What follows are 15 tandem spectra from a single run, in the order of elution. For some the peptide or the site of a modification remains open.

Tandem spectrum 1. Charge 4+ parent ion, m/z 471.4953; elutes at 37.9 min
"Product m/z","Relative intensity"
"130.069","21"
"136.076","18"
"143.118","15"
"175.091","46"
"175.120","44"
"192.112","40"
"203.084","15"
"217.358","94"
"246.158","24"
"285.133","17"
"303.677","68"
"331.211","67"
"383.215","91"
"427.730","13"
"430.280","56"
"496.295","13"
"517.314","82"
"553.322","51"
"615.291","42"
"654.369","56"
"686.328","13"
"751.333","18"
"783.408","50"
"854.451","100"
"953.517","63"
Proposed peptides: {"MASKDFHIVAETGIHAR": "near certain"}
Assignments:
y1	175.12
y2	246.16
y3	383.22
y3(2+)	192.11
y4	496.30
y5	553.32
y6	654.37
y7	783.41
y8	854.45
y8(2+)	427.73
y9	953.52
b2	203.08
a2	175.09
internal-FH	285.13

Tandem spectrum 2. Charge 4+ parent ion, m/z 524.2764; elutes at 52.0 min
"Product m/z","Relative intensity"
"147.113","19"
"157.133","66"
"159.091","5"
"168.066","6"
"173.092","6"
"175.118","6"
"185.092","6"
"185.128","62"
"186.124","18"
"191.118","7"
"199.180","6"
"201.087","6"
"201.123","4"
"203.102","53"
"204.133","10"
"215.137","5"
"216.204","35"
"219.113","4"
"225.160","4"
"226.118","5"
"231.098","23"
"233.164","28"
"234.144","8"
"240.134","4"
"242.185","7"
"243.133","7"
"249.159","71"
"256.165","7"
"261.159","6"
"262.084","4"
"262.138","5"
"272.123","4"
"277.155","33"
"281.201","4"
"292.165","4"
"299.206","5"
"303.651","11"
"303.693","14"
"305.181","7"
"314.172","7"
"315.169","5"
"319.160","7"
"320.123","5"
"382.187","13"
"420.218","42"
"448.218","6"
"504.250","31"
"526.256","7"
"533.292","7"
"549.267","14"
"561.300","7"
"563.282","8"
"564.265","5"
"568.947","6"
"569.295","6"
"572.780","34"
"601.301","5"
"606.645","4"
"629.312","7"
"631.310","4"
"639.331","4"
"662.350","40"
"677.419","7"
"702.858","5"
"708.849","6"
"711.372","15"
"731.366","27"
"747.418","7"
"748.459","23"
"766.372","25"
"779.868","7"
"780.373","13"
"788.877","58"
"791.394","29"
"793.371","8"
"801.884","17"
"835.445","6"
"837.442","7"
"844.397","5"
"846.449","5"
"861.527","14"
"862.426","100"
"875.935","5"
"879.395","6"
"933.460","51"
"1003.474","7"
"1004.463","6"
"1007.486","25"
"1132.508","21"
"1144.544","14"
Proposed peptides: {"YLLKN[+0.9840]GFLHGDRITC[+57.0215]TGK": "near certain"}
Assignments:
y1	147.11
y2	204.13
y3	305.18
y7	835.45
y9	1007.49
y9(2+)	504.25
y10	1144.54
y10(2+)	572.78
y10(3+)	382.19
y11(2+)	629.31
y12(2+)	702.86
y13(2+)	731.37
y14(2+)	788.88
y14(3+)	526.26
y15(3+)	568.95
y16(3+)	606.65
b2	277.16
b7	837.44
y2-18	186.12
y8-17	933.46
y10-17(2+)	564.27
y14-18(2+)	779.87
y14-17(2+)	780.37
a2	249.16
internal-N[+0.9840]GF	320.12
internal-KN[+0.9840]GF	448.22

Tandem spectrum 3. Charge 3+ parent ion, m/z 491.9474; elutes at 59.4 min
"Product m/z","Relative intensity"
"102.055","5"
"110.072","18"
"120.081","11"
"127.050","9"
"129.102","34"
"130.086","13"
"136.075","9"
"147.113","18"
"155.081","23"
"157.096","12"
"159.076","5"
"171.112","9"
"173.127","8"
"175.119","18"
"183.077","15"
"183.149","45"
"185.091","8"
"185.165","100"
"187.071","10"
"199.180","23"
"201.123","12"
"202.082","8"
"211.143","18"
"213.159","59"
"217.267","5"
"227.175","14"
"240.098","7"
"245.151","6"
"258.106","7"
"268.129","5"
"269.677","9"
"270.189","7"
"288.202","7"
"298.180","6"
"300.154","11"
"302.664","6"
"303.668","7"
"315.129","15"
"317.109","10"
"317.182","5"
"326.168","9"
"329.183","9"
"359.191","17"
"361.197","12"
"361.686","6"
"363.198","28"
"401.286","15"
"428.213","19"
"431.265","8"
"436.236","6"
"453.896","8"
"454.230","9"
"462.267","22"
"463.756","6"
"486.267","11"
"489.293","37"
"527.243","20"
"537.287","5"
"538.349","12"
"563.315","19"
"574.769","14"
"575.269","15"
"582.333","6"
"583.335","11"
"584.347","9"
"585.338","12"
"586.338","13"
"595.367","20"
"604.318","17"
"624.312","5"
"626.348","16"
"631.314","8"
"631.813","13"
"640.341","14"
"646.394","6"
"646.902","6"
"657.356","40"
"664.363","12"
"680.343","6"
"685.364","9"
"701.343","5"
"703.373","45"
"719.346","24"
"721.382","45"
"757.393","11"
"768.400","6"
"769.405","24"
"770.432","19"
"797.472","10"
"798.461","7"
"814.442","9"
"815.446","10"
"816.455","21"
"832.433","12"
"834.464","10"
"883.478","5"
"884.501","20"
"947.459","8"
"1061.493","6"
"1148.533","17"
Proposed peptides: {"QLTSRALNEATIR selected as M+1": "very likely"}
Assignments:
y1	175.12
y2	288.20
y6	703.37
y7	816.46
b5	586.34
b6	657.36
b6(2+)	329.18
b8	884.50
y6-18	685.36
y7-18	798.46
y12-17(2+)	664.36
b3-17	326.17
b6-17	640.34
immonium E	102.06

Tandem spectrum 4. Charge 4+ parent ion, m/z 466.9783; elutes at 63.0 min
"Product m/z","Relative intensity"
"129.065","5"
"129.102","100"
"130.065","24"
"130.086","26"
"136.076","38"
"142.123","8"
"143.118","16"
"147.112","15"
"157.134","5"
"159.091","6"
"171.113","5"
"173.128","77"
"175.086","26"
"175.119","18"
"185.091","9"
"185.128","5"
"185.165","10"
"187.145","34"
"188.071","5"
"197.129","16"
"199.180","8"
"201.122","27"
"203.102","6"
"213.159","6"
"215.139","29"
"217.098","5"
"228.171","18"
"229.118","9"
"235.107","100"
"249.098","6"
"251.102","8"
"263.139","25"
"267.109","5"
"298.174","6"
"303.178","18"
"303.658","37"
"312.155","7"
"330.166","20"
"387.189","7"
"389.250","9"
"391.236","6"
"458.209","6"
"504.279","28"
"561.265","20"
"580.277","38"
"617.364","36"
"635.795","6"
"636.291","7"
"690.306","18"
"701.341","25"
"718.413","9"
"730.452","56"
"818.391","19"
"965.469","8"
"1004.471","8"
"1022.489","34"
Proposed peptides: {"DFSLIEHGFKEEEQR selected as M+1": "near certain"}
Assignments:
y1	175.12
y2	303.18
y4	561.27
y5	690.31
y7	965.47
y8	1022.49
y9(2+)	580.28
y9(3+)	387.19
y11(2+)	701.34
y8-18	1004.47
y10-18(2+)	635.80
y10-17(2+)	636.29
a2	235.11

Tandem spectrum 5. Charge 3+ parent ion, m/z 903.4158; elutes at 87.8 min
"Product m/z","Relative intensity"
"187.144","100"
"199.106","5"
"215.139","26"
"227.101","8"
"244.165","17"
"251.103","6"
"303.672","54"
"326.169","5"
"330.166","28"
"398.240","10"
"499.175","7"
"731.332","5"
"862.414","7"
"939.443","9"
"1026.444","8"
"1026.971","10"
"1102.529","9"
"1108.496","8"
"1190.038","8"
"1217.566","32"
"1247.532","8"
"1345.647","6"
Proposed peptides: {"TLDYYGVEEEYKDYYLNDMKR selected as M+1": "very likely"}
Assignments:
y8	1102.53
y9	1217.57
y10	1345.65
b2	215.14
b3	330.17
a2	187.14

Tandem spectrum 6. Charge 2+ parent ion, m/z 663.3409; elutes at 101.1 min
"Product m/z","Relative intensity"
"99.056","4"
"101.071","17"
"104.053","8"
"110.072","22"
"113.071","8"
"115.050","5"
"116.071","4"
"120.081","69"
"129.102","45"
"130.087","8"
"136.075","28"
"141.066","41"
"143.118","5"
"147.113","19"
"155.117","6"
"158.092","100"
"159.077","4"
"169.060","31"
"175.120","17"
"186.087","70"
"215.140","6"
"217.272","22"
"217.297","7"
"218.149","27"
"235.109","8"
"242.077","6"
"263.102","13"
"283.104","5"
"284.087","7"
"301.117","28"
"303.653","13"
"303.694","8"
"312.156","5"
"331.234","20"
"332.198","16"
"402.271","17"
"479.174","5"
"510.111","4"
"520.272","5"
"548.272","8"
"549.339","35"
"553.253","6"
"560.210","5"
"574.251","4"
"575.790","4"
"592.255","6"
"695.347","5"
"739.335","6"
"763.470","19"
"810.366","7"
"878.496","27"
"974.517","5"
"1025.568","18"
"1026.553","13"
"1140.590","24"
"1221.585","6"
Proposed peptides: {"NADFDTIFALAK": "near certain"}
Assignments:
y1	147.11
y2	218.15
y3	331.23
y4	402.27
y5	549.34
y7	763.47
y8	878.50
y9	1025.57
y10	1140.59
b2	186.09
b3	301.12
y1-18	129.10
y1-17	130.09
b2-17	169.06
b3-18	283.10
b3-17	284.09
a2	158.09
internal-TI	215.14
internal-DF-28	235.11
internal-DF	263.10
internal-IFA	332.20
internal-DFDT	479.17
immonium F	120.08

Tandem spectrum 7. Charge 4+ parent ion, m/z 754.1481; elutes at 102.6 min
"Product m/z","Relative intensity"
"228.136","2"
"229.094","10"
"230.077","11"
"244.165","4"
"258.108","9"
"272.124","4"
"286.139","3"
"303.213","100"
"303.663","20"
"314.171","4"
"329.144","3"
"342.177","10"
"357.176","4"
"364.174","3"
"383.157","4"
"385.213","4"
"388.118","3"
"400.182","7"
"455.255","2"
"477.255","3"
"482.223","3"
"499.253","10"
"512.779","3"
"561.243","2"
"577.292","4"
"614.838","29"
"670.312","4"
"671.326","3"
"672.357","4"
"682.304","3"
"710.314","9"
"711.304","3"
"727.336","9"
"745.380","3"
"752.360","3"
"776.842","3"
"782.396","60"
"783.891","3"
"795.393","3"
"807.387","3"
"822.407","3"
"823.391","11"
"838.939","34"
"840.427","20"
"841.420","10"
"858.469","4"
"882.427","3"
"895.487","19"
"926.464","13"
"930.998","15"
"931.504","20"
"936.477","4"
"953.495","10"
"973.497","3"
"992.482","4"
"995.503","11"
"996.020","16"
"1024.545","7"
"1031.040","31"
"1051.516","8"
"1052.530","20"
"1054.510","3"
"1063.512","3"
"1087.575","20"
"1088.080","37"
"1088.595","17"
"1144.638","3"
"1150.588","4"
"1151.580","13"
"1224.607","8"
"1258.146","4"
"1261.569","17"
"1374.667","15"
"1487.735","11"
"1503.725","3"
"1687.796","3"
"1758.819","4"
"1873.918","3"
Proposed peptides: unidentified

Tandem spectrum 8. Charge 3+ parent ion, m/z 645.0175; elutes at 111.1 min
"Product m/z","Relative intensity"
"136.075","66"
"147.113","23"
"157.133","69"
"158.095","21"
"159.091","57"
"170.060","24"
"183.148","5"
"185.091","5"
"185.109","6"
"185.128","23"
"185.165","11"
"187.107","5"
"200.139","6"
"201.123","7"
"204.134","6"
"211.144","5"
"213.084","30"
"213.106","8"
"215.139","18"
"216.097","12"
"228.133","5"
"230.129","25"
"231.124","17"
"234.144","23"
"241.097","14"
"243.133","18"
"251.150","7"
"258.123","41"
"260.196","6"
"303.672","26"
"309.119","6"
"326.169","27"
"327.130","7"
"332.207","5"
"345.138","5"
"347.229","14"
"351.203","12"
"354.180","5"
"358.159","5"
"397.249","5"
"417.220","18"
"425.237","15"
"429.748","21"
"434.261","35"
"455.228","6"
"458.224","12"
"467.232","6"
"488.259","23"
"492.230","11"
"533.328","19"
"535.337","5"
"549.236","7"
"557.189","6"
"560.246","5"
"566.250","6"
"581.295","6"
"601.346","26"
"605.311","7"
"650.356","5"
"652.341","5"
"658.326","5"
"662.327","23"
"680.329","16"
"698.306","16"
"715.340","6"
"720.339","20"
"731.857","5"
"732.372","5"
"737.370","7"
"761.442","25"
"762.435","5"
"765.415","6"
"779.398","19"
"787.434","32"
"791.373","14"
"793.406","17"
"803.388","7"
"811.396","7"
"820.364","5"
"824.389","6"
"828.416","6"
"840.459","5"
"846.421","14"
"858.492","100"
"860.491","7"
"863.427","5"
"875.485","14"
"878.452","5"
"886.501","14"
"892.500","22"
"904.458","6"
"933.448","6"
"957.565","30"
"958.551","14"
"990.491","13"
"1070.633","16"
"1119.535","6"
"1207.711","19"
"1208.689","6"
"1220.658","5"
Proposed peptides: {"MQQTAPYLLVSVLAGQGR selected as M+1": "very likely"}
Assignments:
y4	417.22
y5	488.26
y6	601.35
y8	787.43
y9	886.50
b5	560.25
b7	820.36
b8	933.45
y1-17	158.10
y17-17(2+)	892.50
immonium Y	136.08

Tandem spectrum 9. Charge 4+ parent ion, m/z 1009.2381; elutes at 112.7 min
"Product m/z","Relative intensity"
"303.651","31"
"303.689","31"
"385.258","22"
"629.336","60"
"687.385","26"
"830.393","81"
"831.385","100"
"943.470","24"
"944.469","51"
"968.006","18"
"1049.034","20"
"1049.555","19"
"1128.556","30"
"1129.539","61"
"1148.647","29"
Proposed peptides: {"RLFPDIHLGVGPAIQDGFYYDTDNEAGQISNEDLPR selected as M+1": "long shot", "RLFPDIHLGVGPAIQDGFYYDTDNEAGQISN[+0.9840]EDLPR": "long shot", "RLFPDIHLGVGPAIQ[+0.9840]DGFYYDTDNEAGQISNEDLPR": "long shot", "RLFPDIHLGVGPAIQDGFYYDTDN[+0.9840]EAGQISNEDLPR": "long shot"}
Assignments (first sequence):
y3	385.26
y7	830.39
y8	943.47
y10	1128.56
b5	629.34
b10	1148.65
b13(2+)	687.39
b19(2+)	1049.03
y8+i	944.47

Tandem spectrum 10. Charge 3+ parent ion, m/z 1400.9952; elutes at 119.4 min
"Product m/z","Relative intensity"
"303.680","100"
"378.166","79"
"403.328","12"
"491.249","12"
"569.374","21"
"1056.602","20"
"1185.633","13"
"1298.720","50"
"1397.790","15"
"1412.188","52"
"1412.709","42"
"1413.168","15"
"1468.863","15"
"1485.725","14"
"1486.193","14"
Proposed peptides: {"TEFLYMDSQDFPTEDEQ[+0.9840]YEAYKAVLEGMNGKPVVVR selected as M+1": "toss-up", "TEFLYMDSQDFPTEDEQYEAYKAVLEGMNGKPVVVR selected as M+2": "long shot"}
Assignments (first sequence):
y5	569.37
y10	1056.60
y11	1185.63
y12	1298.72
y13	1397.79
y25(2+)	1412.19
y26(2+)	1485.73
b3	378.17
b4	491.25

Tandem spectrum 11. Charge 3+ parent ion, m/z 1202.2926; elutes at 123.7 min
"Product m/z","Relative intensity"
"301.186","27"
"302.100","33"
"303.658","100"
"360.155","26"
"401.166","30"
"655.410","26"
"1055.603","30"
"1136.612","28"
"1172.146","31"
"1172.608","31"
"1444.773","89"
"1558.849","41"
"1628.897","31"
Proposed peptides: {"MIDEGVAGVEFIAANTDIQALSSSKAETVIQLGPK selected as M+2": "toss-up", "MIDEGVAGVEFIAAN[+0.9840]TDIQALSSSKAETVIQLGPK selected as M+1": "long shot"}
Assignments (first sequence):
y3	301.19
y6	655.41
y10	1055.60
y14	1444.77
y16	1628.90
b3	360.16
internal-DEGV	401.17

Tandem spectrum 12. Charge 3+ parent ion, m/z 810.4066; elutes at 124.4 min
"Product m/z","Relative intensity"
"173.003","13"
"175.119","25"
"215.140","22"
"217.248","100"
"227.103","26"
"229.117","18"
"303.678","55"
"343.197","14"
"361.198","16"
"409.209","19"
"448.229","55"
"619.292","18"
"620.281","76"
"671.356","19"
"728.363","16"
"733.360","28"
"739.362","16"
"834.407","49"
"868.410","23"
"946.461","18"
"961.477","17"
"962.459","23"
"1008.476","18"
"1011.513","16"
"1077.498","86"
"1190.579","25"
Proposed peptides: {"WTQIAAPELSAALDQTIGN[+0.9840]SWR": "very likely"}
Assignments:
y1	175.12
y2	361.20
y3	448.23
y5	620.28
y6	733.36
y7	834.41
y8	962.46
y9	1077.50
y10	1190.58
b6	671.36
internal-TI	215.14
internal-PE	227.10
internal-LD	229.12
internal-TQI	343.20

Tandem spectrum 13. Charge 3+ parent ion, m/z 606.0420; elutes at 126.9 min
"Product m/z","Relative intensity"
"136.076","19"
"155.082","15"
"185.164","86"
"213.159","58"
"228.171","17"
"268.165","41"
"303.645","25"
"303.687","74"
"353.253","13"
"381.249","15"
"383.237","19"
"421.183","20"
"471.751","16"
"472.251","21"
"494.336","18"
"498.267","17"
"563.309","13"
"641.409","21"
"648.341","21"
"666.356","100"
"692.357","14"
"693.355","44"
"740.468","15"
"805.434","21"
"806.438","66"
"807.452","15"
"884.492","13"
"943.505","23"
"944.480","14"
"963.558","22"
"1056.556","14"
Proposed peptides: {"IVFPVALLLALPAN[+0.9840]HVK": "very likely"}
Assignments:
y3	383.24
y4	498.27
y6	666.36
y9	963.56
b2	213.16
b7	740.47
y2-18	228.17
a2	185.16
internal-PVA	268.17
internal-PVAL	381.25
internal-PAN[+0.9840]H	421.18
internal-PVALL	494.34

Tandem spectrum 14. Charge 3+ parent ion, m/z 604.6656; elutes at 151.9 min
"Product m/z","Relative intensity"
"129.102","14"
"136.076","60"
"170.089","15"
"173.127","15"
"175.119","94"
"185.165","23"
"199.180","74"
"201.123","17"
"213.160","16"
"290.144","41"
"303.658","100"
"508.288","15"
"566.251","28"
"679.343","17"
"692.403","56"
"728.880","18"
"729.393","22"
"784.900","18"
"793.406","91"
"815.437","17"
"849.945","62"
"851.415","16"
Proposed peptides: {"ILEDIVLTLTLFEDR with a sodium ion in place of a proton (+21.982 Da); the site is not settled": "very likely"}
Assignments:
y1	175.12
y2	290.14
y4	566.25
y5	679.34
y12(2+)	728.88
y13(2+)	793.41
y14(2+)	849.95
y13-17(2+)	784.90
a2	199.18
internal-IV-28	185.17
internal-IV	213.16

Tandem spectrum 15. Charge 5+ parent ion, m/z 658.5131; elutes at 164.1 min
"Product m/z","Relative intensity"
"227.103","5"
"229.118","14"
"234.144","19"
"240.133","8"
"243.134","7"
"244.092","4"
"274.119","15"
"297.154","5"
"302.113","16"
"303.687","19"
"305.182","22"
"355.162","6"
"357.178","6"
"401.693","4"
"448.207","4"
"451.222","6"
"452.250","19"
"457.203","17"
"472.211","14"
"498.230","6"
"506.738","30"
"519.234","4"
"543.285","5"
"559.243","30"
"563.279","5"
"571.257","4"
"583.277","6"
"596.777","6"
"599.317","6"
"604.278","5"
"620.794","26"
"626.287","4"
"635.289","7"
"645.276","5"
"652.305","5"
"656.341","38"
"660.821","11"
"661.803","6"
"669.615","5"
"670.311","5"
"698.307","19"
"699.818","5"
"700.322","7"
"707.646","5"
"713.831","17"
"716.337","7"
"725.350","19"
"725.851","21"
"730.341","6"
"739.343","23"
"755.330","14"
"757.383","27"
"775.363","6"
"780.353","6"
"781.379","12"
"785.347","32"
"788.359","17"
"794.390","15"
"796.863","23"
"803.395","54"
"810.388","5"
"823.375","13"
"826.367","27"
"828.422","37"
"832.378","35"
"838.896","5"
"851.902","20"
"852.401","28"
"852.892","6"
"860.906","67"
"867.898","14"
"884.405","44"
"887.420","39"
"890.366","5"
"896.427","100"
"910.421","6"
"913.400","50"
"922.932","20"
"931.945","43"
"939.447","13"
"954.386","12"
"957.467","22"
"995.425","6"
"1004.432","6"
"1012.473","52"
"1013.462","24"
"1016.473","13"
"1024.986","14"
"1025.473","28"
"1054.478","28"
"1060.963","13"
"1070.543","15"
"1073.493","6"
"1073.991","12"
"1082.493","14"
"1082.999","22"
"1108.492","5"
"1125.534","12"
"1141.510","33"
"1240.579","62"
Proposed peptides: {"VSAERDPEQIDWAADGVEIVLEATGFFASK with a calcium ion in place of two protons (+37.947 Da); the site is not settled": "very likely"}
Assignments:
y2	234.14
y3	305.18
y4	452.25
y5	599.32
y6	656.34
y7	757.38
y8	828.42
y9	995.43
y10	1108.49
y11(2+)	604.28
y12(2+)	660.82
y13(2+)	725.35
y15(2+)	803.40
y16(2+)	860.91
y17(2+)	896.43
y18(2+)	931.95
y19(2+)	1024.99
y20(2+)	1082.49
b5	543.29
b8	884.41
b9	1012.47
b9(2+)	506.74
b10(2+)	563.28
b11	1240.58
b11(2+)	620.79
b12(2+)	713.83
y12-17(2+)	652.31
y13-18(2+)	716.34
y15-18(2+)	794.39
y16-18(2+)	851.90
y16-17(2+)	852.40
y17-18(2+)	887.42
y18-18(2+)	922.93
y19-17(2+)	1016.47
y20-18(2+)	1073.49
y20-17(2+)	1073.99
b3-18	240.13
b9-17(2+)	498.23
internal-PE	227.10
internal-ID	229.12
internal-EI	243.13
internal-ADG	244.09
internal-DW-28	274.12
internal-DW	302.11
internal-PEQ	355.16
internal-QID	357.18
internal-AERD	472.21
y13(2+)+i	725.85
y20(2+)+i	1083.00

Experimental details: Species: Streptococcus mutans serotype C. The sample: material: cytoplasmic membrane; medium: Terleckyj defined medium; genotype: wild type. The peptides come from proteins digested with trypsin. The instrument in this experiment was Q Exactive HF.